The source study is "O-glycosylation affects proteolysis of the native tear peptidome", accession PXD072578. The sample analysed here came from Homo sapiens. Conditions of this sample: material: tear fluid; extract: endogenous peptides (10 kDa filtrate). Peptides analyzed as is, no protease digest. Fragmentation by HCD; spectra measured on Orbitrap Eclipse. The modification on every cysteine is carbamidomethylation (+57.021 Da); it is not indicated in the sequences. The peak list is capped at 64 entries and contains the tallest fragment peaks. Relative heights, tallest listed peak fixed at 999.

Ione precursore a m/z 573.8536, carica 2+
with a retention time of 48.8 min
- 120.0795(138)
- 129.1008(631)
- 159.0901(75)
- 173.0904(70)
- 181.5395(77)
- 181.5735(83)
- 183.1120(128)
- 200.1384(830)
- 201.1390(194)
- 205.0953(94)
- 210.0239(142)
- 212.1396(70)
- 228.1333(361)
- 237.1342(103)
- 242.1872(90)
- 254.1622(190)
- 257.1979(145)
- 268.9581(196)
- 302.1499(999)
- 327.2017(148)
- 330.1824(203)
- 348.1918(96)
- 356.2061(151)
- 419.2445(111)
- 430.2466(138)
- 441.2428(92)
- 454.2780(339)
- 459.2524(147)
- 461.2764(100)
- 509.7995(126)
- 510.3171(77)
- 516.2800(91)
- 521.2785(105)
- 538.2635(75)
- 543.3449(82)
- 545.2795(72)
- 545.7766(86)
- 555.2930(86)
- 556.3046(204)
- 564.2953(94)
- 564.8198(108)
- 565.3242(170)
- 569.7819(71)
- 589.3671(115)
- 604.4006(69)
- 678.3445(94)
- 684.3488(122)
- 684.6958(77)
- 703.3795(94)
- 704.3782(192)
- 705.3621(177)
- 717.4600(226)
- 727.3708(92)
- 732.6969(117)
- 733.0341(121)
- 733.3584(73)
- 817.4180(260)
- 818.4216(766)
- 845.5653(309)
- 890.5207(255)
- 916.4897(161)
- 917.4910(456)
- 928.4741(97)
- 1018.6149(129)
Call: KKFSLLKPW (very strong)
PTMs: none | Calculated monoisotopic mass: 1145.6961 Da | Precursor mass error: -3.0 ppm | Bonds covered: 5 of 8 | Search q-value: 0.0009 | Neutral mass: 1145.693 Da | Order taken from the database: F3-L6
Peak assignments: y1 205.0953, y2 302.1499, y3 430.2466, y7 890.5207, y8 1018.6149, y8++ 509.7995, b2 257.1979, b6 717.4600, b7 845.5653, FSL-H2O internal 330.1824, FSL internal 348.1918, FSLL internal 461.2764, imm. F 120.0795, imm. W 159.0901
Looks chimeric with: NLVNFHRMI (2+), giving b2 228.1333, b3 327.2017, y3 419.2445, y4 556.3046, y6 817.4180, y7 916.4897